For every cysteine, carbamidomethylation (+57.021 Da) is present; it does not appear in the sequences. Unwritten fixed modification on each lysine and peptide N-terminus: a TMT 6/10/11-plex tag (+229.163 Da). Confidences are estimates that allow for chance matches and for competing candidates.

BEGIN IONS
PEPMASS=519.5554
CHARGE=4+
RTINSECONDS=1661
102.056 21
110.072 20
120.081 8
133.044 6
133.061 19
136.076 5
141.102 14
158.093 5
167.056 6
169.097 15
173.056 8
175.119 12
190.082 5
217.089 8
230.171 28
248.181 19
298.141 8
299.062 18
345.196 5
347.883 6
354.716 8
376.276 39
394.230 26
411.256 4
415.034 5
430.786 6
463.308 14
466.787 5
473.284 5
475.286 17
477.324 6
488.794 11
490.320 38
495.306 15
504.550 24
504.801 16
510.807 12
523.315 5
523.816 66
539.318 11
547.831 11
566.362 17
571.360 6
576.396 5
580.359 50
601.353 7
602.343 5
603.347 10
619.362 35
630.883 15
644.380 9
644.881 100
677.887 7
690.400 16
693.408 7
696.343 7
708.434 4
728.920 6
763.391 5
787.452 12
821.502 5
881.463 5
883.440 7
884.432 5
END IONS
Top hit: KSSVEGLEPAENK
Conf.: 99%
PTMs: only the fixed ones
Formula: C82[13C]12H158N19[15N]3O29
Calculated mass: 2074.1879 Da
Precursor mass error: +2.2 ppm
Observed mass: 2074.192 Da
Order not shown by the fragments: K1-V4
Interpreted peaks:
immonium E 102.056
internal PA-CO 141.102
internal PA 169.097
whole tag 230.171
internal EPA 298.141
y1 376.276
y5 2+ 394.230
b4 2+ 430.786
y2 490.320
b5 2+ 495.306
b6 2+ 523.816
b7 2+ 580.359
y3-H2O 601.353
y3 619.362
b8 2+ 644.881
y4 690.400
b9 2+ 693.408
b10 2+ 728.920
y5 787.452

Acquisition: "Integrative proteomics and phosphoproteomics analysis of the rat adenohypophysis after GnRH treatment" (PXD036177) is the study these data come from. Organism: Rattus norvegicus. The enzyme used for digestion was trypsin. Spectra from Q Exactive HF, fragmentation method HCD.